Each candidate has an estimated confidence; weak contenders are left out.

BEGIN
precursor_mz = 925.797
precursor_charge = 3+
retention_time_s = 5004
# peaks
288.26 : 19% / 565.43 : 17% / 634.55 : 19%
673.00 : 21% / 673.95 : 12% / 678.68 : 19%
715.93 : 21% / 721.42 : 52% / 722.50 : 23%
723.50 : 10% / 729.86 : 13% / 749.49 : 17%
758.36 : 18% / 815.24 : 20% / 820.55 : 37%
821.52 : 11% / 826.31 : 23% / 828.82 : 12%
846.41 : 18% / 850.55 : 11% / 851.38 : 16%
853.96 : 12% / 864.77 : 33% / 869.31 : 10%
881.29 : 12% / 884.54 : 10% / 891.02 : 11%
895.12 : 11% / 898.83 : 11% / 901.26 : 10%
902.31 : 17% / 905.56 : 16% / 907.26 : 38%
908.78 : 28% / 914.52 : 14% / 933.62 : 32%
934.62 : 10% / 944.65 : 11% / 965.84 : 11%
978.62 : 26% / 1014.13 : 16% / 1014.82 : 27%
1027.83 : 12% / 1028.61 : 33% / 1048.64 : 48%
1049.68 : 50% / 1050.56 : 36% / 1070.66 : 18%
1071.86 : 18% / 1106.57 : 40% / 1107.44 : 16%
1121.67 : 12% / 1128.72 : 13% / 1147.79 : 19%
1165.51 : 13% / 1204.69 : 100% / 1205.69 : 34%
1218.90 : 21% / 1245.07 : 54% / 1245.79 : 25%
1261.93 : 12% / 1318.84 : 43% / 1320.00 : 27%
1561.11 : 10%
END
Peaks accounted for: 288.26 [y2], 634.55 [y5], 721.42 [y6], 1048.64 [y9], 1147.79 [y10], 1204.69 [y11], 1318.84 [y13], 1014.13 [y20++], 1049.68 [y21++], 565.43 [b5], 749.49 [b7], 1070.66 [b10], 673.00 [b13++], 729.86 [b14++], 758.36 [b15++], 815.24 [b17++], 864.77 [b18++], 1071.86 [b22++], 1245.07 [b25++], 820.55 [y7 or b8], 933.62 [y8 or b9], 978.62 [y19++ or b20++], 722.50 [y6 13C], 1205.69 [y11 13C], 1320.00 [y13 13C]
Sequence: C[+39.9949]PKPVIAAIHGGC[+57.0215]IGGGVDLVSAC[+57.0215]DIR
Posterior probability: 70%
Next best: something unlisted, probability 30%
Observed mass: 2774.369 Da

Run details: The biological source of the sample is Mus musculus. Experimental condition: strain: C57BL/6J; material: soleus muscle; treatment: hypergravity. The proteins were cleaved with trypsin. Which instrument? LTQ Orbitrap Elite. The fragment scans are low resolution (about ±0.5 m/z).